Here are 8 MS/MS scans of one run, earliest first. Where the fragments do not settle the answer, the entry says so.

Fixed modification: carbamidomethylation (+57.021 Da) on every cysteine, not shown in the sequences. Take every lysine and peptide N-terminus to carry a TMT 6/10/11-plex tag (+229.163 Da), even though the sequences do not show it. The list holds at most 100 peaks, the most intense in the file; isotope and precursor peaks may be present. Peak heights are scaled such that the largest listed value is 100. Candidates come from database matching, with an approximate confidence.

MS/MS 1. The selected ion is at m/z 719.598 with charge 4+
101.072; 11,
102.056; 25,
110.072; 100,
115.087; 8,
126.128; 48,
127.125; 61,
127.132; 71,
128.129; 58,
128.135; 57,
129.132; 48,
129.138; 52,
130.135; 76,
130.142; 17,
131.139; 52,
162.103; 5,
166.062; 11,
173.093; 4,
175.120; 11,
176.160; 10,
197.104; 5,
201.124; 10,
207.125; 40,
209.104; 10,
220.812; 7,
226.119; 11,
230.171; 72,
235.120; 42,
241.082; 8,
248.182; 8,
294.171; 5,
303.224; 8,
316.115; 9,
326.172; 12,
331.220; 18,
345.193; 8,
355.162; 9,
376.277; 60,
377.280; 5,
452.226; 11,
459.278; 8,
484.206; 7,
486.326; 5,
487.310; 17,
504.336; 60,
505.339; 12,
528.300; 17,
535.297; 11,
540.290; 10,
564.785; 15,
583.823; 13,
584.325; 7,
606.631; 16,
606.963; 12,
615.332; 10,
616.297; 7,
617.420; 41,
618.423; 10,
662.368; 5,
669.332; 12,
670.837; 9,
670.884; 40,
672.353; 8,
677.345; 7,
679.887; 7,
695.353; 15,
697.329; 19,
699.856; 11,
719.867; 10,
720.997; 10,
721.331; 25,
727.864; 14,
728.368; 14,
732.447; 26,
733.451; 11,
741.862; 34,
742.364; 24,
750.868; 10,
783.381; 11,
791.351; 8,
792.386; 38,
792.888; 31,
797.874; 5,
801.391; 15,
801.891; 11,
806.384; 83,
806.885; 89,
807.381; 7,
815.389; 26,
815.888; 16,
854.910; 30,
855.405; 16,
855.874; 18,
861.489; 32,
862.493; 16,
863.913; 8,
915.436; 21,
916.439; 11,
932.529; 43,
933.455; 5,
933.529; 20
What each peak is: 101.07 (Q immonium), 102.06 (E immonium), 110.07 (H immonium), 126.13 (reporter ion), 127.13 (reporter ion), 127.13 (reporter ion), 128.13 (reporter ion), 128.14 (reporter ion), 129.13 (reporter ion), 129.14 (reporter ion), 130.14 (reporter ion), 130.14 (reporter ion), 131.14 (reporter ion), 207.13 (internal-PH-CO), 209.10 (internal-HA), 226.12 (internal-PQ), 230.17 (cleaved tag), 235.12 (internal-PH), 303.22 (a1), 316.12 (internal-AED), 331.22 (b1), 355.16 (internal-PQE), 376.28 (y1), 377.28 (y1+i), 459.28 (b2), 484.21 (internal-PQEE), 486.33 (y2-H2O), 487.31 (y2-NH3), 504.34 (y2), 505.34 (y2+i), 528.30 (b3-H3PO4), 535.30 (y7(2+)), 564.79 (b9-H3PO4(2+)), 583.82 (y8(2+)), 584.33 (y8(2+)+i), 615.33 (b4-H3PO4), 617.42 (y3), 618.42 (y3+i), 672.35 (b5-H3PO4), 677.35 (b11-H3PO4(2+)), 732.45 (y4), 733.45 (y4+i), 741.86 (b12-H3PO4(2+)), 742.36 (b12-H3PO4(2+)+i), 791.35 (b19(3+)), 854.91 (b14-H3PO4(2+)), 855.41 (b14-H3PO4(2+)+i), 861.49 (y5), 862.49 (y5+i), 915.44 (b7-H3PO4), 916.44 (b7-H3PO4+i), 932.53 (y6), 933.53 (y6+i)
Best candidate: TQS[Phospho]SGQDGRPQEEPHAEDLQK (prob. 0.80) or TQSS[Phospho]GQDGRPQEEPHAEDLQK (prob. 0.20)

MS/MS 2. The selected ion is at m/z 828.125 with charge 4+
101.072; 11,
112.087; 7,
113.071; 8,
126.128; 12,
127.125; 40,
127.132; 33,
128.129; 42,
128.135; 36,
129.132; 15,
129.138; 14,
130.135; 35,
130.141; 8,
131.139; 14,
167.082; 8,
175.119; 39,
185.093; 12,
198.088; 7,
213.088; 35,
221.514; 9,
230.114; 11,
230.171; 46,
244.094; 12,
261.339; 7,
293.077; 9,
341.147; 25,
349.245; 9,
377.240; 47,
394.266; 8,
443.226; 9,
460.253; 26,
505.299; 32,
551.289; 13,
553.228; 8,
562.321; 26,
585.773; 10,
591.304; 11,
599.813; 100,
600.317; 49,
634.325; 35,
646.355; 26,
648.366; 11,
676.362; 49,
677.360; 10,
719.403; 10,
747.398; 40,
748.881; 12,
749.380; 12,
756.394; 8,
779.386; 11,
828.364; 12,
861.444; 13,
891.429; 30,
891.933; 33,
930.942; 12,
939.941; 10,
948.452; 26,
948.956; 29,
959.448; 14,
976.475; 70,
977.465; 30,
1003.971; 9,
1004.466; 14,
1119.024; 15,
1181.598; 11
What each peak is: 101.07 (Q immonium), 112.09 (R-NH3 immonium), 126.13 (reporter ion), 127.13 (reporter ion), 127.13 (reporter ion), 128.13 (reporter ion), 128.14 (reporter ion), 129.13 (reporter ion), 129.14 (reporter ion), 130.14 (reporter ion), 130.14 (reporter ion), 131.14 (reporter ion), 167.08 (internal-PS-H2O), 175.12 (y1), 185.09 (internal-PS), 213.09 (internal-DP), 230.11 (internal-TQ), 230.17 (cleaved tag), 244.09 (internal-DQ), 341.15 (internal-PDQ), 349.25 (a1), 377.24 (b1), 443.23 (y4-NH3), 460.25 (y4), 505.30 (b2), 551.29 (y10(2+)), 562.32 (b3), 591.30 (y11-NH3(2+)), 599.81 (y11(2+)), 600.32 (y11(2+)+i), 634.33 (y12-H3PO4(2+)), 646.36 (y6), 648.37 (a4), 676.36 (b4), 677.36 (b4+i), 719.40 (a5), 747.40 (b5), 748.88 (y14-H3PO4(2+)), 749.38 (y14-H3PO4(2+)+i), 861.44 (b6), 891.43 (y17-H3PO4(2+)), 891.93 (y17-H3PO4(2+)+i), 948.45 (y18-H3PO4(2+)), 948.96 (y18-H3PO4(2+)+i), 959.45 (b7-NH3), 976.48 (b7), 1181.60 (y11-NH3)
Best candidate: FQGNANDPDQNGNNTQS[Phospho]PPSRDVSPTSR (prob. 0.98)

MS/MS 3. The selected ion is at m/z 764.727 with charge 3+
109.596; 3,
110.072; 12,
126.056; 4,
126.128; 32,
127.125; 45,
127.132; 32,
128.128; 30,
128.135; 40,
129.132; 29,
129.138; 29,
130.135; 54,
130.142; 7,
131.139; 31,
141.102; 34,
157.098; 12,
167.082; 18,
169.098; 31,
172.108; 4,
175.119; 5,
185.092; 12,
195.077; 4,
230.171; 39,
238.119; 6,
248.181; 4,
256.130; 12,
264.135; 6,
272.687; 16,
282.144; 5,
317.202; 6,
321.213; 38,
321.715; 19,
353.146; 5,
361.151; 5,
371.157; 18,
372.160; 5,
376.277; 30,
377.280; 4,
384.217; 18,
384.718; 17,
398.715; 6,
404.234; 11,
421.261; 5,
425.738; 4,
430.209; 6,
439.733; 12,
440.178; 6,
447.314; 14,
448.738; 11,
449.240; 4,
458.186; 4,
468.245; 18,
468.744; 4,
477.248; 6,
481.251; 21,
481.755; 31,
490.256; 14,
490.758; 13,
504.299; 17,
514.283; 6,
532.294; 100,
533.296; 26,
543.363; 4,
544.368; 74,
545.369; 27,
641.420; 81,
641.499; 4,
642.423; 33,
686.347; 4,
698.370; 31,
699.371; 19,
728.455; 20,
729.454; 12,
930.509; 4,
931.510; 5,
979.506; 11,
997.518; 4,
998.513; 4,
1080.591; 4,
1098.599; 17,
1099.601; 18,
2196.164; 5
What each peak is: 126.13 (reporter ion), 127.13 (reporter ion), 127.13 (reporter ion), 128.13 (reporter ion), 128.14 (reporter ion), 129.13 (reporter ion), 129.14 (reporter ion), 130.14 (reporter ion), 130.14 (reporter ion), 131.14 (reporter ion), 141.10 (internal-PA-CO), 157.10 (internal-SP-CO), 167.08 (internal-SP-H2O), 169.10 (internal-PA), 185.09 (internal-SP), 230.17 (cleaved tag), 238.12 (internal-PAS-H2O), 256.13 (internal-PAS), 264.14 (internal-SPP-H2O), 272.69 (y3(2+)), 282.14 (internal-SPP), 317.20 (b1), 321.21 (y4(2+)), 321.72 (y4(2+)+i), 371.16 (internal-PASD), 372.16 (internal-PASD+i), 376.28 (y1), 377.28 (y1+i), 404.23 (b2), 447.31 (y2), 458.19 (internal-PASDS), 504.30 (a3), 514.28 (b3-H2O), 532.29 (b3), 533.30 (b3+i), 544.37 (y3), 545.37 (y3+i), 641.42 (y4), 642.42 (y4+i), 698.37 (b5-H3PO4), 699.37 (b5-H3PO4+i), 728.46 (y5), 729.45 (y5+i), 930.51 (y7), 931.51 (y7+i), 997.52 (b8-H3PO4), 998.51 (b8-H3PO4+i), 1080.59 (y9-H2O), 1098.60 (y9), 1099.60 (y9+i)
Best candidate: SSQPS[Phospho]PTTVPASDSPPAK (prob. 0.95)

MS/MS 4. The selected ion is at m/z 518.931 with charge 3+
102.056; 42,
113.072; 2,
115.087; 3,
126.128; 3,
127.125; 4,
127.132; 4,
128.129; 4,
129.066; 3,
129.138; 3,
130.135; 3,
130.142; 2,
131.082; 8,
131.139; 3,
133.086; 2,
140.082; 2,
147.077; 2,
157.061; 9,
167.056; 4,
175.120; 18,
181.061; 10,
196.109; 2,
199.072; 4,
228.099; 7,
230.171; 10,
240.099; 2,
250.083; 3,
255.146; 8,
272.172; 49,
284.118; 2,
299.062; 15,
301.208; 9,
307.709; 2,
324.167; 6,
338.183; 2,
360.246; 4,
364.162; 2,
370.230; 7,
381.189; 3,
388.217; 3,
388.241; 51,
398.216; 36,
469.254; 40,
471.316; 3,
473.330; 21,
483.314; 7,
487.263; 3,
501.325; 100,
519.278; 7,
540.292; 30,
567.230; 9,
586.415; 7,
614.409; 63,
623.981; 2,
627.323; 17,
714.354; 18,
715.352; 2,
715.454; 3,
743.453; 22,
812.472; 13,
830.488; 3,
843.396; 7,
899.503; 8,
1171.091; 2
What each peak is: 102.06 (E immonium), 126.13 (reporter ion), 127.13 (reporter ion), 127.13 (reporter ion), 128.13 (reporter ion), 129.07 (internal-AG), 129.14 (reporter ion), 130.14 (reporter ion), 130.14 (reporter ion), 131.14 (reporter ion), 175.12 (y1), 230.17 (cleaved tag), 255.15 (y2-NH3), 272.17 (y2), 284.12 (y5(2+)), 301.21 (b1), 360.25 (a2), 370.23 (b2-H2O), 388.24 (b2), 398.22 (y4-H3PO4), 469.25 (y5-H3PO4), 473.33 (a3), 483.31 (b3-H2O), 501.33 (b3), 540.29 (y6-H3PO4), 567.23 (y5), 586.42 (a4), 614.41 (b4), 627.32 (y7-H3PO4), 714.35 (y8-H3PO4), 715.35 (y8-H3PO4+i), 715.45 (a5), 743.45 (b5), 812.47 (b6-H2O), 830.49 (b6), 843.40 (y9-H3PO4), 899.50 (b7-H2O)
Best candidate: ASLLESSAAGS[Phospho]PR (prob. 0.99)

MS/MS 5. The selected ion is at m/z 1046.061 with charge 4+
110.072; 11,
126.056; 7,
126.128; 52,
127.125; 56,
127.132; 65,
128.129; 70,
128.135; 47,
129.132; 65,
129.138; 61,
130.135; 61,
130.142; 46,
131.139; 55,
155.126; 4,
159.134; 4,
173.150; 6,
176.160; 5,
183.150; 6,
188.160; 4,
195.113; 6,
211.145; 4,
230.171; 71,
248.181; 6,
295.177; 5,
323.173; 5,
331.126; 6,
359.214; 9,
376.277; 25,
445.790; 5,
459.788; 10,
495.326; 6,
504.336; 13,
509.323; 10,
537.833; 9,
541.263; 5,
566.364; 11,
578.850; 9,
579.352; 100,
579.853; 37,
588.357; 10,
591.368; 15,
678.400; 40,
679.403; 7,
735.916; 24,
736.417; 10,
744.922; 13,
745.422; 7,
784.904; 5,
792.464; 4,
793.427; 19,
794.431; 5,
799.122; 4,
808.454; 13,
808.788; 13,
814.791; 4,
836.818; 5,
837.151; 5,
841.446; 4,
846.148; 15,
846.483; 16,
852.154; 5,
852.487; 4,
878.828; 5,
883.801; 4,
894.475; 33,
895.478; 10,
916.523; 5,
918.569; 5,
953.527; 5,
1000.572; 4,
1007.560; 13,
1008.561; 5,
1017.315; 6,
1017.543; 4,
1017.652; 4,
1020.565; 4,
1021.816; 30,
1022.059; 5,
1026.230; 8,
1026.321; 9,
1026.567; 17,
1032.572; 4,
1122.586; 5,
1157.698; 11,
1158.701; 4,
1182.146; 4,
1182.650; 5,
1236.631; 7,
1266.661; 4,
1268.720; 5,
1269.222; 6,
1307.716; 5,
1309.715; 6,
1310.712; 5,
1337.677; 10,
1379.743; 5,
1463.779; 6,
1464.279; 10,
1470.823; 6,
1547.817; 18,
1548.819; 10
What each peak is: 110.07 (H immonium), 126.13 (reporter ion), 127.13 (reporter ion), 127.13 (reporter ion), 128.13 (reporter ion), 128.14 (reporter ion), 129.13 (reporter ion), 129.14 (reporter ion), 130.14 (reporter ion), 130.14 (reporter ion), 131.14 (reporter ion), 183.15 (internal-LP-CO), 211.15 (internal-LP), 230.17 (cleaved tag), 331.13 (internal-TND), 359.21 (b1), 376.28 (y1), 459.79 (b4(2+)), 504.34 (y2), 509.32 (b5(2+)), 537.83 (b6(2+)), 541.26 (internal-PITND), 579.35 (b7-H3PO4(2+)), 579.85 (b7-H3PO4(2+)+i), 591.37 (y3), 678.40 (y4), 679.40 (y4+i), 735.92 (b10-H3PO4(2+)), 736.42 (b10-H3PO4(2+)+i), 784.90 (b10(2+)), 792.46 (b11-H3PO4(2+)), 793.43 (y5), 794.43 (y5+i), 841.45 (b11(2+)), 894.48 (y6), 895.48 (y6+i), 918.57 (b4), 1007.56 (y7), 1008.56 (y7+i), 1122.59 (y8), 1157.70 (b7-H3PO4), 1158.70 (b7-H3PO4+i), 1182.15 (y17(2+)), 1182.65 (y17(2+)+i), 1236.63 (y9), 1268.72 (b17-H3PO4(2+)), 1269.22 (b17-H3PO4(2+)+i), 1337.68 (y10), 1463.78 (y22(2+)), 1464.28 (y22(2+)+i), 1470.82 (b10-H3PO4), 1547.82 (y12), 1548.82 (y12+i)
Best candidate: ETTKVGT[Phospho]PTDIHSEKELPITNDITDSSQK (prob. 0.95)

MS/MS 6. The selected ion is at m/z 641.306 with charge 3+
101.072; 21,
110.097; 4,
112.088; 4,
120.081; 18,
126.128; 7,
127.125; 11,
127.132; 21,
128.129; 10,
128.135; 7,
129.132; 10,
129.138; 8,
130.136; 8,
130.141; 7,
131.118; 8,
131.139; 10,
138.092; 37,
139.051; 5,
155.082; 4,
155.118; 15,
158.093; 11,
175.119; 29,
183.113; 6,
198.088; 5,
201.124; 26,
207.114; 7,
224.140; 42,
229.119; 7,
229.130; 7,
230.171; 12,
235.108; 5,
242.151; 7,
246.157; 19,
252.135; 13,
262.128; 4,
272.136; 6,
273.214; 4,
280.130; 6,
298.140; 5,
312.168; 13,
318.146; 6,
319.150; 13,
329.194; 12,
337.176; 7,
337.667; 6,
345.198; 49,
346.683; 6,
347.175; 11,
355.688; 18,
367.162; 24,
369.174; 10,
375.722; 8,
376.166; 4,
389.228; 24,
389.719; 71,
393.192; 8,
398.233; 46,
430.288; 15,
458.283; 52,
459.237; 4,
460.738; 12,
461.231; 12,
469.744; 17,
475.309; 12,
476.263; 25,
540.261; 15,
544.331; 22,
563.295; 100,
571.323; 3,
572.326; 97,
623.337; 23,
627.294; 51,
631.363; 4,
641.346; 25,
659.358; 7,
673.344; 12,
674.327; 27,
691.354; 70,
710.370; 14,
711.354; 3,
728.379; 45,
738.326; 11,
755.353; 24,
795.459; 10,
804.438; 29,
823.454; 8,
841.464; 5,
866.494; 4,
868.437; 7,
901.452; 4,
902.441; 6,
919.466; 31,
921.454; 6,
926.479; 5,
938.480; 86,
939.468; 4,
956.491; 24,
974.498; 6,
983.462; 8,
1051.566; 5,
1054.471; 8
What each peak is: 101.07 (Q immonium), 112.09 (R-NH3 immonium), 120.08 (F immonium), 126.13 (reporter ion), 127.13 (reporter ion), 127.13 (reporter ion), 128.13 (reporter ion), 128.14 (reporter ion), 129.13 (reporter ion), 129.14 (reporter ion), 130.14 (reporter ion), 130.14 (reporter ion), 131.14 (reporter ion), 158.09 (y1-NH3), 175.12 (y1), 229.13 (y2-NH3), 230.17 (cleaved tag), 246.16 (y2), 329.19 (y3-CH4SO), 345.20 (b1), 369.17 (y6-H2O(2+)), 376.17 (y3-NH3), 393.19 (y3), 430.29 (a2), 458.28 (b2), 476.26 (y4-CH4SO), 540.26 (y4), 544.33 (a3), 563.30 (y5-CH4SO), 572.33 (b3), 627.29 (y5), 631.36 (a4), 659.36 (b4), 691.35 (y6-CH4SO), 728.38 (b5-H3PO4), 738.33 (y6-NH3), 755.35 (y6), 804.44 (y7-CH4SO), 841.46 (b6-H3PO4), 868.44 (y7), 919.47 (y8-CH4SO), 956.49 (b7-H3PO4), 983.46 (y8), 1054.47 (b7)
Best candidate: DLNSS[Phospho]IDLQSFM[Oxidation]AR (prob. 0.95)

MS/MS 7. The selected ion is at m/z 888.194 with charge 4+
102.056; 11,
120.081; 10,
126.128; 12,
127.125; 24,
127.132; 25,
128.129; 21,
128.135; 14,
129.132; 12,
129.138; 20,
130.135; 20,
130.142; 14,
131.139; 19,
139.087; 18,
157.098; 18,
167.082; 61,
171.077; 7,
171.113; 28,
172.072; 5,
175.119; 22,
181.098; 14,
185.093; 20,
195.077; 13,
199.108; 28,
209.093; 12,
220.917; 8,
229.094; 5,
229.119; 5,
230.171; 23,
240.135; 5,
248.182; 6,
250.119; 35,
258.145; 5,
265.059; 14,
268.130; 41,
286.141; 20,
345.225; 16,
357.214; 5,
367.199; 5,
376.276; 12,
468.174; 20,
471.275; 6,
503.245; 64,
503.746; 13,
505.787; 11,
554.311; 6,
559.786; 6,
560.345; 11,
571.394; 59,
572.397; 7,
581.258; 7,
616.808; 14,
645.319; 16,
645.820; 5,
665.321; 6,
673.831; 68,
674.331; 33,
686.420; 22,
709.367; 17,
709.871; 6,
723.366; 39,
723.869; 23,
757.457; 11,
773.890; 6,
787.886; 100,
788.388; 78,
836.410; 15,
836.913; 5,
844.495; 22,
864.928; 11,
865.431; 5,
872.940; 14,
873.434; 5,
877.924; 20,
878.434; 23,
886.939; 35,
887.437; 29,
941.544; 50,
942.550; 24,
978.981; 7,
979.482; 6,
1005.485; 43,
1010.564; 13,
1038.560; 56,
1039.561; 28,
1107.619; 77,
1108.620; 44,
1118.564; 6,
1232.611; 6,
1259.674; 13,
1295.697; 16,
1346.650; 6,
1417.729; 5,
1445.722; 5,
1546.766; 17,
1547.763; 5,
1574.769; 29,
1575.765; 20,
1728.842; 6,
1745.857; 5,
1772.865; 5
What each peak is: 102.06 (E immonium), 126.13 (reporter ion), 127.13 (reporter ion), 127.13 (reporter ion), 128.13 (reporter ion), 128.14 (reporter ion), 129.13 (reporter ion), 129.14 (reporter ion), 130.14 (reporter ion), 130.14 (reporter ion), 131.14 (reporter ion), 157.10 (internal-GV), 167.08 (internal-PS-H2O), 171.11 (internal-LG), 172.07 (internal-NG), 175.12 (y1), 181.10 (internal-PT-H2O), 185.09 (internal-PS), 199.11 (internal-PT), 229.09 (internal-NGG), 229.12 (internal-DI), 230.17 (cleaved tag), 265.06 (internal-PS[Phospho]), 268.13 (internal-GVE-H2O), 286.14 (internal-GVE), 345.23 (y3), 471.28 (y9(2+)), 503.25 (b7(2+)), 503.75 (b7(2+)+i), 505.79 (y10-H3PO4(2+)), 554.31 (y11-H3PO4(2+)), 559.79 (b8(2+)), 571.39 (y5), 572.40 (y5+i), 616.81 (b9(2+)), 645.32 (b10(2+)), 645.82 (b10(2+)+i), 665.32 (b11-NH3(2+)), 673.83 (b11(2+)), 674.33 (b11(2+)+i), 686.42 (y6), 723.37 (b12(2+)), 723.87 (b12(2+)+i), 757.46 (y7), 787.89 (b13(2+)), 788.39 (b13(2+)+i), 836.41 (b14(2+)), 836.91 (b14(2+)+i), 844.50 (y8), 877.92 (b15-H2O(2+)), 941.54 (y9), 942.55 (y9+i), 978.98 (b17(2+)), 979.48 (b17(2+)+i), 1005.49 (b7), 1010.56 (y10-H3PO4), 1107.62 (y11-H3PO4), 1108.62 (y11-H3PO4+i), 1118.56 (b8), 1232.61 (b9), 1295.70 (y13-H3PO4), 1346.65 (b11), 1417.73 (a12), 1445.72 (b12), 1546.77 (a13), 1547.76 (a13+i), 1574.77 (b13), 1575.77 (b13+i), 1772.87 (b15)
Best candidate: RDTSSNDINGGVEPTPSTVSTPS[Phospho]PSADLLGLR (prob. 0.99)

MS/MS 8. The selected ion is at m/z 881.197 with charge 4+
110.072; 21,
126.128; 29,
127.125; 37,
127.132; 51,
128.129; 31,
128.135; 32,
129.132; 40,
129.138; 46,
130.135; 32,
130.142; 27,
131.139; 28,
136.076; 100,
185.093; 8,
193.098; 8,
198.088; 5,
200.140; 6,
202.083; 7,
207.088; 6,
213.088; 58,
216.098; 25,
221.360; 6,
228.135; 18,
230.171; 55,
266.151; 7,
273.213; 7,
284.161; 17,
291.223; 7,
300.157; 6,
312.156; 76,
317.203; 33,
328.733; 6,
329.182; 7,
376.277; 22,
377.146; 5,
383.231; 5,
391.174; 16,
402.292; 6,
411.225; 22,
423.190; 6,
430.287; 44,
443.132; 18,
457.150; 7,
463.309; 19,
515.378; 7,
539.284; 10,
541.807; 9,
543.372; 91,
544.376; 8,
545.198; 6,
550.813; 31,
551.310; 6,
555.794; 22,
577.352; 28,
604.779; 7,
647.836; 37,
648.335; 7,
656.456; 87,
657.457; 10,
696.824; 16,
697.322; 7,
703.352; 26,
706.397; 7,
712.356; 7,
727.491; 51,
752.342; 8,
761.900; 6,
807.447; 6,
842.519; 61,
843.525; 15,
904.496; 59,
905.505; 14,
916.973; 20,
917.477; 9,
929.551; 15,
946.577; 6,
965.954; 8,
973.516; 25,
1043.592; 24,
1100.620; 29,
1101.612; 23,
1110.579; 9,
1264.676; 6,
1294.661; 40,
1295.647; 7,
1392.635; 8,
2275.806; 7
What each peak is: 110.07 (H immonium), 126.13 (reporter ion), 127.13 (reporter ion), 127.13 (reporter ion), 128.13 (reporter ion), 128.14 (reporter ion), 129.13 (reporter ion), 129.14 (reporter ion), 130.14 (reporter ion), 130.14 (reporter ion), 131.14 (reporter ion), 136.08 (Y immonium), 185.09 (internal-PS), 198.09 (internal-TN-H2O), 200.14 (internal-NL-CO), 202.08 (internal-SN), 213.09 (internal-PD), 216.10 (internal-TN), 228.14 (internal-NL), 230.17 (cleaved tag), 300.16 (internal-LAD), 312.16 (internal-PDV), 317.20 (b1), 329.18 (internal-TNL), 376.28 (y1), 402.29 (a2), 411.23 (internal-PDVV), 430.29 (b2), 463.31 (y2), 515.38 (a3), 539.28 (internal-PDVVQ), 543.37 (b3), 544.38 (b3+i), 555.79 (y8-H3PO4(2+)), 577.35 (y3), 604.78 (y8(2+)), 647.84 (y10-H3PO4(2+)), 648.34 (y10-H3PO4(2+)+i), 656.46 (b4), 657.46 (b4+i), 696.82 (y10(2+)), 697.32 (y10(2+)+i), 706.40 (y4), 727.49 (b5), 752.34 (y11-NH3(2+)), 807.45 (y5), 842.52 (b6), 843.53 (b6+i), 904.50 (y6), 905.51 (y6+i), 916.97 (y15-H3PO4(2+)), 917.48 (y15-H3PO4(2+)+i), 929.55 (b7), 965.95 (y15(2+)), 973.52 (y7-H3PO4), 1043.59 (b8), 1100.62 (b9), 1110.58 (y8-H3PO4), 1294.66 (y10-H3PO4), 1392.64 (y10)
Best candidate: SLLLADSNGYTNLPDVVQPSHS[Phospho]PTENSK (prob. 0.99)

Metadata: Organism of origin: Mus musculus. The sample: method: TMT labelled, phosphopeptide enrichment, LC-MS/MS. The protein sample was treated with trypsin for digestion. The experiment used HCD for fragmentation.